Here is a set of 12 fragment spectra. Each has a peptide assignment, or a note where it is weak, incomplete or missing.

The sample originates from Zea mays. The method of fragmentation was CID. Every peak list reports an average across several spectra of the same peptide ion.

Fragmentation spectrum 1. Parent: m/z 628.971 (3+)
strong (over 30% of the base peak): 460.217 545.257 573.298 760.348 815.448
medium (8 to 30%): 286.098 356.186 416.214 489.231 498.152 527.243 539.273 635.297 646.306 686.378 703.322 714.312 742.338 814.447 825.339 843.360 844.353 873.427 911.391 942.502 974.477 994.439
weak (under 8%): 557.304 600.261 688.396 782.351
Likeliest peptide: LDTSAFFETLGGTESPGR (0.99)
Modifications: none
Monoisotopic mass: 1883.8901 Da
Residues the ladder does not order: L1-F6, S15-R18
Peak assignments: 416.214 y4, 527.243 y5-H2O, 545.257 y5, 635.297 b6, 646.306 y6, 703.322 y7, 742.338 y8-H2O, 760.348 y8, 782.351 b7, 873.427 y9, 911.391 b8, 974.477 y10, 994.439 b9-H2O

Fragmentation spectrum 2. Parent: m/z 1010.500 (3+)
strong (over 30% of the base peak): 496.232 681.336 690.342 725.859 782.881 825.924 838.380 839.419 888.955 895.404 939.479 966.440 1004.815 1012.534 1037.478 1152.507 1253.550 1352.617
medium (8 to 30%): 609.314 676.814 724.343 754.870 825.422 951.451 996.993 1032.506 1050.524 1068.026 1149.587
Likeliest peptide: IWDHAAGSIVVTEAGGIVTDAAGNDLDFSK (0.99)
Modifications: none
Monoisotopic mass: 3028.4778 Da
Residues the ladder does not order: I1-S8, T12-E13, G23-N24, D27-K30
Peak assignments: 496.232 y4, 609.314 y5, 676.814 y13++, 681.336 b13-H2O++, 690.342 b13++, 724.343 y6, 725.859 b14++, 782.881 b16++, 838.380 b8, 839.419 b17++, 888.955 b18++, 895.404 y8, 939.479 b19++, 951.451 b9, 966.440 y9, 996.993 b20++, 1004.815 prec-NH3+++, 1032.506 b21++, 1037.478 y10, 1050.524 b10, 1068.026 b22++, 1149.587 b11, 1152.507 y11, 1253.550 y12, 1352.617 y13

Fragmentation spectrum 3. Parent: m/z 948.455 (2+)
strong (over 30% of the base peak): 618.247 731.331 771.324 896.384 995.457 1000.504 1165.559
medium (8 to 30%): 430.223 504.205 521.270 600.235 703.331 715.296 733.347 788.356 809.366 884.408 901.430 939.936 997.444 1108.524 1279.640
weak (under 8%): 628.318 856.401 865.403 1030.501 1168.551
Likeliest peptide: IC[Carbamidomethyl]ETNLGLVSQC[Carbamidomethyl]C[Carbamidomethyl]LTK (0.99)
Modifications: carbamidomethylation on C2, carbamidomethylation on C12 and carbamidomethylation on C13
Monoisotopic mass: 1894.8951 Da
Residues the ladder does not order: I1-T4, Q11-C12, C13-K16
Peak assignments: 504.205 b4, 521.270 y4, 600.235 b5-H2O, 618.247 b5, 703.331 a6, 731.331 b6, 771.324 b7-NH3, 788.356 b7, 809.366 y6, 884.408 b8-NH3, 896.384 y7, 901.430 b8, 939.936 prec-NH3++, 995.457 y8, 1000.504 b9, 1108.524 y9, 1165.559 y10

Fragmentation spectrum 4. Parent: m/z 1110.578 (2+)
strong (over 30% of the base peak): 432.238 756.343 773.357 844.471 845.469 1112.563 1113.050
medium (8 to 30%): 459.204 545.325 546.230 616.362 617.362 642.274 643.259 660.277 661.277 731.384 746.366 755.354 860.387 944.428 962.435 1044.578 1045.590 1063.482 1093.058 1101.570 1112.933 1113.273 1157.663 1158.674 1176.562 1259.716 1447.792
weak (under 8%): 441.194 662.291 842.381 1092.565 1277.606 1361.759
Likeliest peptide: LDTESN[Deamidated]ISTTLTVLDALPSTK (0.99)
Modifications: deamidation on N6
Monoisotopic mass: 2219.1420 Da
Residues the ladder does not order: L1-E4, I7-T9, P18-K21
Peak assignments: 432.238 y4, 441.194 b4-H2O, 459.204 b4, 545.325 y5, 546.230 b5, 616.362 y6, 643.259 b6-H2O, 661.277 b6, 662.291 b6 M+1, 731.384 y7, 756.343 b7-H2O, 844.471 y8, 845.469 y8 M+1, 944.428 b9-H2O, 962.435 b9, 1044.578 y10, 1045.590 y10 M+1, 1063.482 b10, 1101.570 prec-H2O++, 1157.663 y11, 1158.674 y11 M+1, 1176.562 b11, 1277.606 b12

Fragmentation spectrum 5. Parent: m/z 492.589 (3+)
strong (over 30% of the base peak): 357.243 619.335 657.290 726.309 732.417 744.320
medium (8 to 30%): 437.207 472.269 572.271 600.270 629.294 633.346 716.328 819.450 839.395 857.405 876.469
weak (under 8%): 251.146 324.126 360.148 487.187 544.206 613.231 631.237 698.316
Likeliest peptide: IHGEYGSLFDPIK (0.99)
Modifications: none
Monoisotopic mass: 1474.7456 Da
Residues the ladder does not order: I1-H2, G3-E4, P11-K13
Peak assignments: 251.146 b2, 324.126 int(HGE), 357.243 y3, 360.148 int(FDP), 437.207 b4, 472.269 y4, 487.187 int(HGEY), 572.271 a5, 600.270 b5, 619.335 y5, 629.294 a6, 657.290 b6, 716.328 a7, 726.309 b7-H2O, 732.417 y6, 744.320 b7, 819.450 y7, 839.395 b8-H2O, 857.405 b8, 876.469 y8

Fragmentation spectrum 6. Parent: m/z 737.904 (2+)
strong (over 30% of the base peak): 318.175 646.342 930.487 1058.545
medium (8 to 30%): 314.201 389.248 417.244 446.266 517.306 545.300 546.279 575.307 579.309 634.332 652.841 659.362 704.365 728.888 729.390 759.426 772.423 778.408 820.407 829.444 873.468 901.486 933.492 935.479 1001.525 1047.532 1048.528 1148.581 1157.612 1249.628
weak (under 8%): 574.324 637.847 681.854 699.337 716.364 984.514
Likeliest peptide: LGFVGAGNLAESIAR (0.99)
Modifications: none
Monoisotopic mass: 1473.7940 Da
Residues the ladder does not order: L1-G2, S12-R15
Peak assignments: 318.175 b3, 389.248 a4, 417.244 b4, 446.266 y4, 517.306 a6, 545.300 b6, 575.307 y5, 579.309 y12++, 646.342 y6, 652.841 y13++, 699.337 b8-NH3, 716.364 b8, 728.888 prec-H2O++, 729.390 prec-H2O++ M+1, 759.426 y7, 829.444 b9, 873.468 y8, 930.487 y9, 1001.525 y10, 1058.545 y11, 1157.612 y12

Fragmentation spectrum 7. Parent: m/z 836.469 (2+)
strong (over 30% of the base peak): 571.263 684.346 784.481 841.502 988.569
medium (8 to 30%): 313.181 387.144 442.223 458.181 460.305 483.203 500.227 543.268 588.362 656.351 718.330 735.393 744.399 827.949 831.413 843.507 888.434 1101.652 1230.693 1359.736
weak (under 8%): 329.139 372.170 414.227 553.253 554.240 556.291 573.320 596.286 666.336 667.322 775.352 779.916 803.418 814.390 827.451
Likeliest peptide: IAQEEIFGPVQSILK (0.99)
Modifications: none
Monoisotopic mass: 1670.9243 Da
Residues the ladder does not order: P9-V10, S12-K15
Peak assignments: 313.181 b3, 329.139 int(AQE), 372.170 int(EEI), 387.144 int(QEE), 414.227 a4, 442.223 b4, 458.181 int(AQEE), 460.305 y4, 500.227 int(QEEI), 543.268 a5, 553.253 b5-H2O, 554.240 b5-NH3, 571.263 b5, 588.362 y5, 656.351 a6, 666.336 b6-H2O, 667.322 b6-NH3, 684.346 b6, 735.393 y13-H2O++, 744.399 y13++, 779.916 y14++, 784.481 y7, 803.418 a7, 814.390 b7-NH3, 827.451 prec-H2O++, 827.949 prec-NH3++, 831.413 b7, 841.502 y8, 888.434 b8, 988.569 y9, 1101.652 y10, 1230.693 y11, 1359.736 y12

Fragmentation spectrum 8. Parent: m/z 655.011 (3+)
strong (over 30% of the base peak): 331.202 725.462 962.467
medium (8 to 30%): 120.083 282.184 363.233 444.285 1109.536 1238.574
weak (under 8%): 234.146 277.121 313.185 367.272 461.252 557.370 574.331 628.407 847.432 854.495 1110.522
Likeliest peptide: KANFLSADDFEPALIPSK (0.99)
Modifications: none
Monoisotopic mass: 1962.0098 Da
Residues the ladder does not order: K1-F4, S6-D8, S17-K18
Peak assignments: 120.083 immonium F, 234.146 y2, 277.121 int(FE), 282.184 int(PAL), 313.185 y3-H2O, 331.202 y3, 363.233 y7++, 444.285 y4, 461.252 b4, 557.370 y5, 574.331 b5, 628.407 y6, 725.462 y7, 847.432 b8, 854.495 y8, 962.467 b9, 1109.536 b10, 1110.522 b10 M+1, 1238.574 b11

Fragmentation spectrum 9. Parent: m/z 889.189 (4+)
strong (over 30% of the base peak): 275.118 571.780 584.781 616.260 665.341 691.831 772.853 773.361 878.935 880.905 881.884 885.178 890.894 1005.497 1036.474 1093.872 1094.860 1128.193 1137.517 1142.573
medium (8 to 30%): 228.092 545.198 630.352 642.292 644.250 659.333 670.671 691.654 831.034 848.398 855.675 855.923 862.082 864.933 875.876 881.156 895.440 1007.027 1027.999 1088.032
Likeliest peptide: HHGLGQLETHGDVYPLGQMPMLPSGVHPQQHR (0.60)
Peak assignments: 275.118 b2, 571.780 y10++, 665.341 y5, 670.671 y18+++, 772.853 b14++, 773.361 b14++ M+1, 1005.497 y18++, 1093.872 y30+++, 1142.573 y10

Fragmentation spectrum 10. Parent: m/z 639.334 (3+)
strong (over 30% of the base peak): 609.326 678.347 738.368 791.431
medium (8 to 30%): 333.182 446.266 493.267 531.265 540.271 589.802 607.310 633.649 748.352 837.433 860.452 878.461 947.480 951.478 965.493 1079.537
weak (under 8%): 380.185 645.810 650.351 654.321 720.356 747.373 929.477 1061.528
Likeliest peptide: LEHINALSSNVEYLASR (0.99)
Modifications: none
Monoisotopic mass: 1914.9799 Da
Residues the ladder does not order: L1-H3, A15-R17
Peak assignments: 333.182 y3, 380.185 b3, 446.266 y4, 493.267 b4, 531.265 b10-H2O++, 540.271 b10++, 589.802 b11++, 607.310 b5, 609.326 y5, 633.649 prec-NH3+++, 645.810 b12-NH3++, 650.351 a6, 654.321 b12++, 678.347 b6, 720.356 y6-H2O, 738.368 y6, 791.431 b7, 837.433 y7, 860.452 b8-H2O, 878.461 b8, 947.480 b9-H2O, 951.478 y8, 965.493 b9, 1061.528 b10-H2O, 1079.537 b10

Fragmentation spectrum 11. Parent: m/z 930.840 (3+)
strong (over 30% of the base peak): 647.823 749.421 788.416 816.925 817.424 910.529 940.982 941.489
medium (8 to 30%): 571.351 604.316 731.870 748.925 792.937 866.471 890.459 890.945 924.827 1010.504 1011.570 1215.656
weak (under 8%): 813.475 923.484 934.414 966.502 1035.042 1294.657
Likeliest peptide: HIVHVHQNLESPALGFTPLEPSVLR (0.90)
Modifications: none
Monoisotopic mass: 2789.4977 Da
Residues the ladder does not order: H1-E10, P12-A13, L19-E20, P21-R25
Peak assignments: 571.351 y5, 604.316 b10++, 647.823 b11++, 731.870 b13++, 748.925 y14++, 788.416 b14++, 813.475 y7, 816.925 b15++, 817.424 b15++ M+1, 890.459 b16++, 910.529 y8, 924.827 prec-H2O+++, 940.982 b17++, 941.489 b17++ M+1, 1011.570 y9, 1215.656 y11, 1294.657 b11

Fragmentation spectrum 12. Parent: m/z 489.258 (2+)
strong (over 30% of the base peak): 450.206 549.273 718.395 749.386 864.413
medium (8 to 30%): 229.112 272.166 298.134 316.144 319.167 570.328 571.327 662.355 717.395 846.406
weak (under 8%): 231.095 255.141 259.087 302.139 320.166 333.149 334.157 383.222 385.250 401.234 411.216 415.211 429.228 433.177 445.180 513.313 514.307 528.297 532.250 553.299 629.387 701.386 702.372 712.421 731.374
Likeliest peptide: IDSLVMGSR (0.99)
Modifications: none
Monoisotopic mass: 976.5012 Da
Residues the ladder does not order: G7-R9
Peak assignments: 229.112 b2, 298.134 b3-H2O, 302.139 y3-NH3, 316.144 b3, 319.167 y3, 320.166 y3 M+1, 401.234 a4, 411.216 b4-H2O, 415.211 int(DSLV), 429.228 b4, 433.177 y4-NH3, 450.206 y4, 528.297 b5, 532.250 y5-NH3, 549.273 y5, 662.355 y6, 731.374 y7-H2O, 749.386 y7, 846.406 y8-H2O, 864.413 y8